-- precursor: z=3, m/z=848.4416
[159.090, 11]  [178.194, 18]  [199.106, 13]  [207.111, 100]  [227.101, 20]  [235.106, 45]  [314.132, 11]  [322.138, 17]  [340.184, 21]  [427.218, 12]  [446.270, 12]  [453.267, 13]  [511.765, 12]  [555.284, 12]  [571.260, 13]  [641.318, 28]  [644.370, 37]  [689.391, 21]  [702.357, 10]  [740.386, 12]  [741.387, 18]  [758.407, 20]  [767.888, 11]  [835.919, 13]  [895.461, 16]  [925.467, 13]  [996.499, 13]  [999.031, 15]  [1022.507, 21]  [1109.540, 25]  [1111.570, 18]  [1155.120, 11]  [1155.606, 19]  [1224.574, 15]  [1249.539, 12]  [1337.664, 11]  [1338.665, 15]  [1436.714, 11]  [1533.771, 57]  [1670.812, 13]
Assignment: AYSPELIVHPVLDSPNAVHEVEK
Probability correct: 99%
PTMs: none
Chemical formula: C115H179N29O36
Monoisotopic mass: 2542.3068 Da
Precursor mass error: -1.5 ppm
Matched intensity: 74%
Bond coverage: 12 of 22
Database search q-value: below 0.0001
Source protein: ATP-dependent (S)-NAD(P)H-hydrate dehydratase (NAXD, Q8IW45)
Measured neutral mass: 2542.303 Da
Residues the ladder does not order: A1-Y2, P4-V8, N16-A17, H19-K23
Annotated peaks: 207.111 -> a2, 1533.771 -> y14, 235.106 -> b2, 641.318 -> y5, 1109.540 -> y10, 1022.507 -> y9, 689.391 -> internal PELIVH, 340.184 -> internal PEL, 227.101 -> internal PE, 741.387 -> y20^3, 1111.570 -> y20^2, 322.138 -> b3, 1224.574 -> y11, 1338.665 -> y12 isotope, 925.467 -> y8, 453.267 -> internal PELI, 1670.812 -> y15, 835.919 -> y15^2, 199.106 -> internal PE-28, 740.386 -> y6, 555.284 -> y10^2, 427.218 -> internal SPEL, 511.765 -> y9^2, 314.132 -> internal SPE, 1337.664 -> y12, 1436.714 -> y13, 1155.120 -> y21^2

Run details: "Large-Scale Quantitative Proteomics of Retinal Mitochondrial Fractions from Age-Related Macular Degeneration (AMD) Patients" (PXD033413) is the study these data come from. organism=Homo sapiens. Label-free quantitative proteomics of organelle (mitochondria)-enriched fractions of retinal pigment epithelium from human donor eyes, comparing donors without AMD (Minnesota Grading System stage 1) with donors with early AMD (stage 2). The aim is to find dysregulation of the RPE mitochondrial proteome during the transition from healthy aging to early AMD. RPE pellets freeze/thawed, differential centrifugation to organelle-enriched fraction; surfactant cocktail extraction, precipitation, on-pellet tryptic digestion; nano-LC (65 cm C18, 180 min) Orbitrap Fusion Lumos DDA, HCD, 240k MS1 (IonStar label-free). Conditions of this sample: material: retinal pigment epithelium, organelle-enriched fraction; clinical group: no AMD (Minnesota Grading System stage 1). The enzyme used for digestion was trypsin. The data come from Orbitrap Fusion Lumos.